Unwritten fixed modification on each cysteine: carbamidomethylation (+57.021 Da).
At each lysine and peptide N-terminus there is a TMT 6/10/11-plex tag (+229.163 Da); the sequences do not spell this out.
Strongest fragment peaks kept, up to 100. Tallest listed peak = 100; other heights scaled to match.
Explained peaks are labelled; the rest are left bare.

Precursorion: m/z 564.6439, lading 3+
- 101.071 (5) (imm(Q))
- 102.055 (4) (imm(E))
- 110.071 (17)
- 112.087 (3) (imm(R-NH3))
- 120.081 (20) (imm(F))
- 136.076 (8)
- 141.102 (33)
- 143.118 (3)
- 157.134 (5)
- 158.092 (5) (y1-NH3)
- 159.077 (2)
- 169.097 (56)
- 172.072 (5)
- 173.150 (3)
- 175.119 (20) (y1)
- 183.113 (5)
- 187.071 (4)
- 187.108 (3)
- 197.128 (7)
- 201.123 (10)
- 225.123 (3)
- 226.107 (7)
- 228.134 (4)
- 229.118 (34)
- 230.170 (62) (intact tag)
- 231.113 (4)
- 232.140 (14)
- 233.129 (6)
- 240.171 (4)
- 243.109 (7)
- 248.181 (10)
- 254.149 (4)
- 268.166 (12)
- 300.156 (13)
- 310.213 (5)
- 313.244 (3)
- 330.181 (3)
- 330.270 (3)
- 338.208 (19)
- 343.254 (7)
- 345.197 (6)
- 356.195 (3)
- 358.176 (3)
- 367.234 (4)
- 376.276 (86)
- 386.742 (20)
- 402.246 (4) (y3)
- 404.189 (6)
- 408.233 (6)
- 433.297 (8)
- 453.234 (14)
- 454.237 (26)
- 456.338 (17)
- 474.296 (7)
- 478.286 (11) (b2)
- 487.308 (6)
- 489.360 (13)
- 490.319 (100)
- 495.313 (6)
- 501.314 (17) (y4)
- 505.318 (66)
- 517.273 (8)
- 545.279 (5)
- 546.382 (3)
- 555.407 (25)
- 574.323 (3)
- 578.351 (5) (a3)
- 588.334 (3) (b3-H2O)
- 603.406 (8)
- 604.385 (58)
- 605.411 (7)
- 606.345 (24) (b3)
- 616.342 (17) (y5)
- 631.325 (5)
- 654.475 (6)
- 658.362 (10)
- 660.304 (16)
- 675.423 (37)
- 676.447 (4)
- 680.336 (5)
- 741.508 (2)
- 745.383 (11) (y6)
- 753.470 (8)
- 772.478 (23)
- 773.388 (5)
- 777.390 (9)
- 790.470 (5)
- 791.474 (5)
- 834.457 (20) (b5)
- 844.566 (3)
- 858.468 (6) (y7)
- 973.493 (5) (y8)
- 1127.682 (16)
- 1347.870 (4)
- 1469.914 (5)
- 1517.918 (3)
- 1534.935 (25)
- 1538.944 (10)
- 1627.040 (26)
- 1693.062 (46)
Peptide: FTQLDLEDVQVR (90%)
Formula: C72[13C]4H123N18[15N]O24
Theoretical neutral mass: 1690.9093 Da
Error: +0.3 ppm
Explained intensity: 18%
Bond coverage: 9 of 11
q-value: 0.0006
Protein: Structural maintenance of chromosomes protein 4 (SMC4, Q9NTJ3)
Observed mass: 1690.910 Da

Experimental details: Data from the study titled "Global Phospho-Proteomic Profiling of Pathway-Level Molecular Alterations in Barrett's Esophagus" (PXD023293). The sample was taken from Homo sapiens. Sample conditions: material: esophageal biopsy; multiplexed: Barrett's esophagus, paired adjacent normal and non-Barrett's control biopsies. Proteins were proteolysed with trypsin. The mass spectrometer used for acquisition was Q Exactive HF-X. Where isotope peaks gave a fragment's charge, it was converted to its singly charged m/z.